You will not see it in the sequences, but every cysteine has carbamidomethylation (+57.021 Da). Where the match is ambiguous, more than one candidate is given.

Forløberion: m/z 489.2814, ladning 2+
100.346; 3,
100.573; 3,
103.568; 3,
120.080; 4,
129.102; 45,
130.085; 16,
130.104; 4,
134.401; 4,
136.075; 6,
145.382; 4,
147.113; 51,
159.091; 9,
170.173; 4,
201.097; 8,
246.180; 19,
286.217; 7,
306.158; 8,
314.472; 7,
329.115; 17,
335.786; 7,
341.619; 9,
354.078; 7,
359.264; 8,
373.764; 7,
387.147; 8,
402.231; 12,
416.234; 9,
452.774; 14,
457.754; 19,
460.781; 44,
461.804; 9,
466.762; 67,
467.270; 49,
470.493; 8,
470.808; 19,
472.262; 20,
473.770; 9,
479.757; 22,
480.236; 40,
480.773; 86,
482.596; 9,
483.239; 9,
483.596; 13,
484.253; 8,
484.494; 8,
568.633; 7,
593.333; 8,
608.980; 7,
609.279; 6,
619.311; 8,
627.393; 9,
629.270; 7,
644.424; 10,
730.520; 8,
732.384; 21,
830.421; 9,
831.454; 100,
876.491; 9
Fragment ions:
- b6, 831.454
- precursor-NH3++, 480.773
- y1, 147.113
- y1-H2O, 129.102
- b5, 732.384
- y2, 246.180
- y1-NH3, 130.085
- b6++, 416.234
- immonium W, 159.091
- y5-NH3, 627.393
- b4, 619.311
- a2, 306.158
- y3, 359.264
- immonium F, 120.080
- y1-H2O isotope, 130.104
Best candidate: WFREIVK, probability 60%
Observed mass: 976.548 Da

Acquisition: Recorded for this sample: run type: standard. Precursors were fragmented using HCD. The sample consists of synthetic peptides.